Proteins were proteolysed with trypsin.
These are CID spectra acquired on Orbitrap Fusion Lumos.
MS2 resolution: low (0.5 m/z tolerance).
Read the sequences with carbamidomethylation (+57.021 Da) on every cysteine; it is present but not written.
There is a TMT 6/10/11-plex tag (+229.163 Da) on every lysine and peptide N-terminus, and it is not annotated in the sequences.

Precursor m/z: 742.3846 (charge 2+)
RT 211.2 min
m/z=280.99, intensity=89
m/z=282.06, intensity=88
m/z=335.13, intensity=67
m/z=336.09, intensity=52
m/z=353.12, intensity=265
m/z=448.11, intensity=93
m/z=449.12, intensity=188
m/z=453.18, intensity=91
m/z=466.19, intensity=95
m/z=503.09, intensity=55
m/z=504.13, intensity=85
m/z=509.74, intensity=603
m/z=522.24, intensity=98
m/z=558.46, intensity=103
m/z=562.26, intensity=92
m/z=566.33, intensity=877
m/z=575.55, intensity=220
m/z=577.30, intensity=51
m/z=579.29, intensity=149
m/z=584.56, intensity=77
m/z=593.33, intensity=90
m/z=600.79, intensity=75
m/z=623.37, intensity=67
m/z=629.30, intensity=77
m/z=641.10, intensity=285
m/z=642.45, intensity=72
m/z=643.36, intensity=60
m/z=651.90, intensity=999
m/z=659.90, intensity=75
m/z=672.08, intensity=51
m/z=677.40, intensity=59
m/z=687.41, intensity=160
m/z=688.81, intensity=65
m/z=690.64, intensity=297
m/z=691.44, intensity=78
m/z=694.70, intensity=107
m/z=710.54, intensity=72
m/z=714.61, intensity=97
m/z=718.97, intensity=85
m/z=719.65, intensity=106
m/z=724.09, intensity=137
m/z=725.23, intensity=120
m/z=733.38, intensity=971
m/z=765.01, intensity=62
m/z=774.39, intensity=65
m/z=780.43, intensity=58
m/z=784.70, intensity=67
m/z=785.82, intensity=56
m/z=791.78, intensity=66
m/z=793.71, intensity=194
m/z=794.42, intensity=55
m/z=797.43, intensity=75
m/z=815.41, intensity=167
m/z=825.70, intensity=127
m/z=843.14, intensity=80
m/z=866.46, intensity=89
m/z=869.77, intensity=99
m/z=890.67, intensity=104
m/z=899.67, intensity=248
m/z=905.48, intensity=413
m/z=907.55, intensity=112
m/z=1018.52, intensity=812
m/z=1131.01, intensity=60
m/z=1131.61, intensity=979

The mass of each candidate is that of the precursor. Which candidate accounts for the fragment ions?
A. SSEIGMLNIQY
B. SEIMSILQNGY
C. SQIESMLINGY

C.

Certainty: near certain, 99%
Peak annotations: [(353.12, "y3"), (466.19, "y4"), (579.29, "y5"), (797.43, "y7"), (558.46, "b3"), (687.41, "b4"), (774.39, "b5"), (905.48, "b6"), (1018.52, "b7"), (1131.61, "b8"), (335.13, "y3-18"), (448.11, "y4-18"), (449.12, "y4-17"), (562.26, "y5-17"), (780.43, "y7-17"), (733.38, "precursor-18(2+)")]